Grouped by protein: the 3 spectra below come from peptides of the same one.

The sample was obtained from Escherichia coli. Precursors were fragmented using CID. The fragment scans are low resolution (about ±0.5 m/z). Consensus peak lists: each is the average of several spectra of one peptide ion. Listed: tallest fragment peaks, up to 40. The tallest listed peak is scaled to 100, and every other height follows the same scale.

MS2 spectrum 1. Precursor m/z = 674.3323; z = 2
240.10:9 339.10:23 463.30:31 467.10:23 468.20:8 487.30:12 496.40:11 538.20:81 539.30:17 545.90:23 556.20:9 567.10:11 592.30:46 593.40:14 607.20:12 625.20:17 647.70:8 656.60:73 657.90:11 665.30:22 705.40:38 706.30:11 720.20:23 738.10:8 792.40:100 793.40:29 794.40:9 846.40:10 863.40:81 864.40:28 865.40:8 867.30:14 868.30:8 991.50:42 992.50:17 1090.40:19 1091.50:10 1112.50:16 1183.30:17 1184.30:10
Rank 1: EQVQASLENMAK [0.99]
Interpreted peaks:
y7	792.40
y8	863.40
b5-18	538.20
y5	592.30
y9	991.50
y6	705.40
y4	463.30
y7 iso1	793.40
y8 iso1	864.40
b3-18	339.10
y10^2+	545.90
prec-18^2+	665.30
y9 iso1	992.50
b10-18	1112.50
y5 iso1	593.40
y9-18^2+	487.30
y9^2+	496.40
y6 iso1	706.30
y8-17	846.40
b5	556.20
b2-18	240.10

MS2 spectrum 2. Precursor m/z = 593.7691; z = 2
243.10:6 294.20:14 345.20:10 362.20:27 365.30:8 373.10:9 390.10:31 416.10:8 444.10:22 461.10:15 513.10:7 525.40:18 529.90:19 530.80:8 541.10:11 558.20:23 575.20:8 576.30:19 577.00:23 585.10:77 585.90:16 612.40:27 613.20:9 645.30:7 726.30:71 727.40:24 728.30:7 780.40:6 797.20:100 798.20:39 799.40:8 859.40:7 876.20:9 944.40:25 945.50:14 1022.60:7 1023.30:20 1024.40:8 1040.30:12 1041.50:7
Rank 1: AGNFANSC(cam)AFK [0.99]
Interpreted peaks:
y7	797.20
prec-18^2+	585.10
y6	726.30
y7 iso1	798.20
b4	390.10
a4	362.20
y5	612.40
y8	944.40
y6 iso1	727.40
b6-17 or y10^2+	558.20
b5-17	444.10
b10-17	1023.30
y9^2+	529.90
y4	525.40
b5	461.10
y8 iso1	945.50
y2	294.20
b10	1040.30
b4-17	373.10
b9-17	876.20
y3	365.30
b6	575.20
b10-17 iso1	1024.40
b10-18	1022.60
b7-17	645.30
y7-17	780.40
b3	243.10

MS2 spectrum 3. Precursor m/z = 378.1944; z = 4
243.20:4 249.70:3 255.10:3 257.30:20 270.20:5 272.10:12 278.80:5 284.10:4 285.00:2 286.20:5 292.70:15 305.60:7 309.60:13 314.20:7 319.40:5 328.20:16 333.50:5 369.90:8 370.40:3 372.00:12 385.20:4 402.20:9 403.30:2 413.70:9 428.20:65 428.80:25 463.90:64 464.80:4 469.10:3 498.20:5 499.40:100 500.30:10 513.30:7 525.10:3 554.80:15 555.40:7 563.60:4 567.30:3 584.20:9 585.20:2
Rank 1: DRIQAALDEWHR [0.99]
Interpreted peaks:
y8^2+	499.40
y6^2+	428.20
y7^2+	463.90
b4^2+	257.30
b6^2+	328.20
b5^2+	292.70
y7^3+	309.60
b2	272.10
y10^3+	413.70
b5	584.20
b4	513.30
y3	498.20
b3	385.20
b5 iso1	585.20

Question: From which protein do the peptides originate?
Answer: Malate synthase G (glcB, P37330).

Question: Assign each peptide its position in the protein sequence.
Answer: DRIQAALDEWHR (58-69), EQVQASLENMAK (654-665), AGNFANSCAFK (681-691).

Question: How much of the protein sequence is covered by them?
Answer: 5% coverage, from 35 of 723 residues.